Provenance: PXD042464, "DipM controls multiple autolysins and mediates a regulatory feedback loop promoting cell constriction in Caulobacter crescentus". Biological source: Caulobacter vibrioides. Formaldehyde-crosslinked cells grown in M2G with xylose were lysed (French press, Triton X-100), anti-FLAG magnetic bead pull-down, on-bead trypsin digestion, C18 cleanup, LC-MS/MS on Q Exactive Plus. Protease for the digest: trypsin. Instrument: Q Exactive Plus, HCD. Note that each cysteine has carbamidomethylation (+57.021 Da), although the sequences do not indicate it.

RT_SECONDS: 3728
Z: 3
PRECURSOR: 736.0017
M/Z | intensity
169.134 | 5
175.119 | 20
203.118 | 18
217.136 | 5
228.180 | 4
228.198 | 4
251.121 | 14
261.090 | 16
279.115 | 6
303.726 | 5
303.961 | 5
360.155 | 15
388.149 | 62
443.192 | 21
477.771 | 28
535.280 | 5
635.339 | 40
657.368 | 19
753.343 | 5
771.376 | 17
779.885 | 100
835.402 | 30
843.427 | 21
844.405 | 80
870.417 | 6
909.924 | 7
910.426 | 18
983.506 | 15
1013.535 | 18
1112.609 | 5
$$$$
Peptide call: [Gln->pyro-Glu]-QEFMESSDLSDIIHEMRR
Match confidence: 0.90
Close rivals: none
Chemical formula: C92H144N26O33S2
Bond coverage: 7 of 17
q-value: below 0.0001
Protein match: Protein translocase subunit SecA (secA, B8H392)
Location: 676-693
Organism: Caulobacter vibrioides
Precursor neutral mass: 2204.983 Da
Interpreted peaks:
175.119	y1
477.771	y7²⁺
535.280	y8²⁺
635.339	y10²⁺
779.885	y13²⁺
844.405	y14²⁺
909.924	y15²⁺
388.149	b3
771.376	y13-NH3²⁺
835.402	y14-H2O²⁺
360.155	a3
251.121	FM-CO internal
261.090	ME internal
279.115	FM internal
Likely co-fragmented peptide: PLSISENEILVGLGEGPVTQR, 3+, precursor 736.73. Ions: y6 657.368, y8 843.427, b8 870.417, b9 983.506, y10 1013.535, y11 1112.609